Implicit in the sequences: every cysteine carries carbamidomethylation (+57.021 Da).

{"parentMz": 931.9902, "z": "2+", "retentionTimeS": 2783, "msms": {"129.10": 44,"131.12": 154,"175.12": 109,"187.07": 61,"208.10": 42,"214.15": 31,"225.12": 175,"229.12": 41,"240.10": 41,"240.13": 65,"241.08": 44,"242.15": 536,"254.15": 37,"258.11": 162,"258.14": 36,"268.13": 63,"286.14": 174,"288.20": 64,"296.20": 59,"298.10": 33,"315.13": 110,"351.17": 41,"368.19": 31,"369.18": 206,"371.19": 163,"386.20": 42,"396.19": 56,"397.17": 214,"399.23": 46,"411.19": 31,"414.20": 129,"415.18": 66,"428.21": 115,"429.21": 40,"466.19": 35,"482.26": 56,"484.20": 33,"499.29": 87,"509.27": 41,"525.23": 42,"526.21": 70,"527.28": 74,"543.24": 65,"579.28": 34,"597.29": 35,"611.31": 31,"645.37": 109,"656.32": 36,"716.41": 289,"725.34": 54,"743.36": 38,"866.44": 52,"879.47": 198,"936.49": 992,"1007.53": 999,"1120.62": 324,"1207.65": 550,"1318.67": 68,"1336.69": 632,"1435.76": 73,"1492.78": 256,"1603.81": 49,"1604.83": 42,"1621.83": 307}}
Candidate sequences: {"IQEGVESLAGYAD(-18.01)IFLR": "high, 85%"}
Mods: dehydration on D13 | Molecular formula: C85H131N21O26 | Share of listed intensity explained: 82% | Cleavages seen: 13 of 16 | Species: Homo sapiens
Annotated peaks:
y1: 175.12
y2: 288.20
y5: 645.37
y6: 716.41
y7: 879.47
y8: 936.49
y9: 1007.53
y10: 1120.62
y11: 1207.65
y12: 1336.69
y13: 1435.76
y14: 1492.78
y15: 1621.83
b2: 242.15
b3: 371.19
b4: 428.21
b5: 527.28
b6: 656.32
b7: 743.36
y12-H2O: 1318.67
y15-H2O: 1603.81
y16-H2O++: 866.44
b2-NH3: 225.12
b4-NH3: 411.19
b5-H2O: 509.27
b7-H2O: 725.34
a2: 214.15
a5: 499.29
int EG: 187.07
int VE: 229.12
int QE-H2O: 240.10
int QE: 258.11
int EGV-H2O: 268.13
int EGV: 286.14
int QEG: 315.13
int QEGV: 414.20
int EGVE: 415.18
int AD(-18.01)IF: 429.21

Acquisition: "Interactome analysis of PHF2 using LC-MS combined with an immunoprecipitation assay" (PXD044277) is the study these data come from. Taxonomy: Homo sapiens. Sample details: strain: HepG2; material: cells; genotype: overexpression of Flag/SBP-tagged PHF2; extract: streptavidin affinity pull-down; treatment: bait: Flag/SBP-PHF2. The protease here was trypsin. Acquisition: HCD on Q Exactive.